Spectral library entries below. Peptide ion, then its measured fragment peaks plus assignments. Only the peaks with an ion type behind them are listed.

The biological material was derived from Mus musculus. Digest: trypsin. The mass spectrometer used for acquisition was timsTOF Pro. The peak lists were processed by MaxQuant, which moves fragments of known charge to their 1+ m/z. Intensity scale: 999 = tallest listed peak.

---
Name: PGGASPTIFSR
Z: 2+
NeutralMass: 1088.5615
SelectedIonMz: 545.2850
peaks:
  - x: 352.1606
    rel_int: 84
    ann: "b5-H2O+"
  - x: 370.1739
    rel_int: 268
    ann: "b5+"
  - x: 488.2555
    rel_int: 95
    ann: "y10-NH3++"
  - x: 505.2846
    rel_int: 49
    ann: "y4-NH3+"
  - x: 522.3017
    rel_int: 61
    ann: "y4+"
  - x: 702.3939
    rel_int: 78
    ann: "y6-H2O+"
  - x: 720.4066
    rel_int: 999
    ann: "y6+"
  - x: 807.4321
    rel_int: 939
    ann: "y7+"
  - x: 878.4572
    rel_int: 52
    ann: "y8+"
  - x: 935.4866
    rel_int: 630
    ann: "y9+"
  - x: 992.5169
    rel_int: 507
    ann: "y10+"
Certainty: 99%